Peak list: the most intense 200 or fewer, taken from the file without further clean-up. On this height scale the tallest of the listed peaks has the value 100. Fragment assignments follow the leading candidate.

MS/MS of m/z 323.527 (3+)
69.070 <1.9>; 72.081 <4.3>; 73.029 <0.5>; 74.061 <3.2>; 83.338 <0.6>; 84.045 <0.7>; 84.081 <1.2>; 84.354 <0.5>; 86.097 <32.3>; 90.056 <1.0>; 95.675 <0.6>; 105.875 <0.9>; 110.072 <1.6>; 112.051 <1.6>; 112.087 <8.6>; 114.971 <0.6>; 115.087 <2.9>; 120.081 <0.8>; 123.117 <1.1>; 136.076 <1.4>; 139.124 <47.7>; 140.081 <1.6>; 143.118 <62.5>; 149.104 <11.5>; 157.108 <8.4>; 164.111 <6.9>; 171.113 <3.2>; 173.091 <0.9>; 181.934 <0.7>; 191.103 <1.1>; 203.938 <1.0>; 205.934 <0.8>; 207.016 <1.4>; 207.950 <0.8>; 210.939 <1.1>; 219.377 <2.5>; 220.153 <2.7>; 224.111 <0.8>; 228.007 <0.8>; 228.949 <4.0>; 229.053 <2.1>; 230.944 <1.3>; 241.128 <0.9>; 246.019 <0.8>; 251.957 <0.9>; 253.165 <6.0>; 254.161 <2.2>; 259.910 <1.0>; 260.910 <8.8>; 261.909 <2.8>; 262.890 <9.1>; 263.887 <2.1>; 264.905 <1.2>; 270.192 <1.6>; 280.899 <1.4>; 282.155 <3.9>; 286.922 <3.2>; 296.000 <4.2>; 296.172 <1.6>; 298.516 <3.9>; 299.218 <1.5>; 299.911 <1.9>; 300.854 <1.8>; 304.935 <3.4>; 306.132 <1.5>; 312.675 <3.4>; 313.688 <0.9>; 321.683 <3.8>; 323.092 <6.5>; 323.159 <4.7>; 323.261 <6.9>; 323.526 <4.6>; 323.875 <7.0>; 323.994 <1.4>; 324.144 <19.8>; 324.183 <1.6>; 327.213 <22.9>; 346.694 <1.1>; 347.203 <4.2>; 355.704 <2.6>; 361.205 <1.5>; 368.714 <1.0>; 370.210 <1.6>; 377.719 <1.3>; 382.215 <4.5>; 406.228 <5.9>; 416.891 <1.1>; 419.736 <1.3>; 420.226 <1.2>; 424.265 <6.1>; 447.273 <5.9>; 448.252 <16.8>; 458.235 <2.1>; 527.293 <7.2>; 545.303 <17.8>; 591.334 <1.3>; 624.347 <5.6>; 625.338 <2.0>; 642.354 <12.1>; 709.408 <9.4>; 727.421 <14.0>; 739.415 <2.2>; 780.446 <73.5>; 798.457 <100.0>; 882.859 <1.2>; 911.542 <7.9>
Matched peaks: 90.056 y1 +A; 191.103 y2 +T; 347.203 y3 +R; 448.252 y4 +T; 545.303 y5 +P; 642.354 y6 +P; 321.683 y6²⁺; 798.457 y7 +R; 911.542 y8 +I; 171.113 b2 +GI; 327.213 b3 +R; 164.111 b3²⁺; 424.265 b4 +P; 173.091 y2-H2O; 527.293 y5-H2O; 624.347 y6-H2O; 312.675 y6-H2O²⁺; 780.446 y7-H2O; 447.273 y8-H2O²⁺; 143.118 a2; 299.218 a3; 323.526 prec³⁺; 254.161 RP internal; 270.192 IR internal; 74.061 T immonium; 86.097 L/I immonium; 112.087 R-NH3 immonium
Possible sequences:
1. GIRPPTRTA 0.99
PTMs: none
Theoretical neutral mass: 967.5563 Da
Source protein: E3 ubiquitin-protein ligase HUWE1 (HUWE1, Q7Z6Z7)
Measured neutral mass: 967.559 Da
Order not shown by the fragments: none

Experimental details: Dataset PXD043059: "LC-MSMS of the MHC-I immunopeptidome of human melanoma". The material is from Homo sapiens. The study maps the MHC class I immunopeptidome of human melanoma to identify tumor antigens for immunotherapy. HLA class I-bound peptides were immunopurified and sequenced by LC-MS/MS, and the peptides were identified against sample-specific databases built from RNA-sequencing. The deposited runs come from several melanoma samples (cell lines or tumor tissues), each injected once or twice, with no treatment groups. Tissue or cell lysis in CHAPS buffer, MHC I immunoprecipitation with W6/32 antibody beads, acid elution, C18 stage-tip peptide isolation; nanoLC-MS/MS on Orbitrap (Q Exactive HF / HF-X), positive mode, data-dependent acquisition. The sample: extract: MHC class I immunoprecipitated peptides. These are peptides measured without any protease digest.